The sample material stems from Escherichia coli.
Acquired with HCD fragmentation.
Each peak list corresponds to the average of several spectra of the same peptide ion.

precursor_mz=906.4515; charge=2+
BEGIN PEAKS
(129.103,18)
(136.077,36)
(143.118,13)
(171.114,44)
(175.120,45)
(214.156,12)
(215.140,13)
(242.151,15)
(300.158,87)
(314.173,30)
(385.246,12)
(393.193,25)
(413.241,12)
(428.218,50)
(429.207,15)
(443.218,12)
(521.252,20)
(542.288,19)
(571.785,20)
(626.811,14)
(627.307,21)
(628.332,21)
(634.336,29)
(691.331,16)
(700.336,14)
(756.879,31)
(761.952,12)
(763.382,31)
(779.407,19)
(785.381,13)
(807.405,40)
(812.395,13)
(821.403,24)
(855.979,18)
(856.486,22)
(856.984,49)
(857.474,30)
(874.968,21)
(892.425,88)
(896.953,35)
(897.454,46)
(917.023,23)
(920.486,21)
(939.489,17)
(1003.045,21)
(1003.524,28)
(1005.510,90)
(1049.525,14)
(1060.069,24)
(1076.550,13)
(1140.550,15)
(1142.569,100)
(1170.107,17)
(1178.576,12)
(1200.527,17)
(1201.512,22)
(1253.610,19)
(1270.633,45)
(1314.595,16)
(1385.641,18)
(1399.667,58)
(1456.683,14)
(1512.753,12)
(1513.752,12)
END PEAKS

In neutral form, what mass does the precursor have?
Using (m/z − 1.00728) × 2, the mass is 1810.888 Da.

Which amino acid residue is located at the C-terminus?
Arginine, written R.

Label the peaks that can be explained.
175.120 = y1, 393.193 = y3, 521.252 = y4, 634.336 = y5, 763.382 = y6, 892.425 = y7, 1005.510 = y8, 1142.569 = y9, 571.785 = y9^2+, 1270.633 = y10, 1399.667 = y11, 700.336 = y11^2+, 1512.753 = y12, 756.879 = y12^2+, 821.403 = y13^2+, 171.114 = b2, 300.158 = b3, 413.241 = b4, 542.288 = b5, 807.405 = b7, 920.486 = b8, 1049.525 = b9, 1178.576 = b10, 1253.610 = y10-NH3, 626.811 = y10-H2O^2+, 627.307 = y10-NH3^2+, 691.331 = y11-H2O^2+, 812.395 = y13-H2O^2+, 143.118 = a2, 385.246 = a4, 779.407 = a7, 897.454 = precursor-H2O^2+, 214.156 = internal LQ-CO, 242.151 = internal LQ, 314.173 = internal AEI, 443.218 = internal AEIE, 1513.752 = y12 isotope

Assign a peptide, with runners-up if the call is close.
VAEIEQHIEELQSMR (prob. 99%)

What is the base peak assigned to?
m/z 1142.569 is identified as y9, representing the last 9 residues (HIEELQSMR), charge 1+.

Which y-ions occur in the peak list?
y1, y3, y4, y5, y6, y7, y8, y9, y10, y11, y12 and y13.

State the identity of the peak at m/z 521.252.
m/z 521.252 is assigned as y4, that is, the last 4 residues (QSMR), charge 1+.

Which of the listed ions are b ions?
b2, b3, b4, b5, b7, b8, b9 and b10.